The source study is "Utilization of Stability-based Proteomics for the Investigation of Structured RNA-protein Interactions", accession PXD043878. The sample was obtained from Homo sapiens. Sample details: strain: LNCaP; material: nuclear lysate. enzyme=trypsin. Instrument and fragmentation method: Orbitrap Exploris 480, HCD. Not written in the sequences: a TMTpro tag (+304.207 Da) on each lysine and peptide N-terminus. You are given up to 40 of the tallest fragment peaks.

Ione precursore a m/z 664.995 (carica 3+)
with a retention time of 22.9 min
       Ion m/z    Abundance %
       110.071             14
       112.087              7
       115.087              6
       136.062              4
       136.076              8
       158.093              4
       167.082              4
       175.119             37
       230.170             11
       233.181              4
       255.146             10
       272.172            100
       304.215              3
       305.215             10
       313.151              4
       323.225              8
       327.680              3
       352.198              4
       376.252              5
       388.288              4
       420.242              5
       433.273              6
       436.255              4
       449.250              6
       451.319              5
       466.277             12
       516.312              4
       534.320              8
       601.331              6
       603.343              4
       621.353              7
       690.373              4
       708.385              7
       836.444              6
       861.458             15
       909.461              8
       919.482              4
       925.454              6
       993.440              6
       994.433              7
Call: AGTSSQTM(ox)PTNMPPPR
Match confidence: 0.65
Competing matches: AGTSSQTMPTNM(ox)PPPR 0.35
Positional isomers that this scan does not fully resolve.
From protein: Mediator of RNA polymerase II transcription subunit 14 (MED14, O60244)
Protein positions: 1147-1162
Ions assigned for the first candidate: 272.17 -> y2, 175.12 -> y1, 466.28 -> y4, 305.22 -> tag ion, 255.15 -> y2-NH3, 909.46 -> y8, 534.32 -> b3, 708.39 -> b5, 112.09 -> Imm-R-NH3, 621.35 -> b4, 433.27 -> b2, 836.44 -> b6, 449.25 -> y4-NH3, 376.25 -> b1, 603.34 -> b4-H2O, 919.48 -> b7-H2O, 690.37 -> b5-H2O, 158.09 -> y1-NH3, 313.15 -> int. PTN, 352.20 -> y3-NH3, 516.31 -> b3-H2O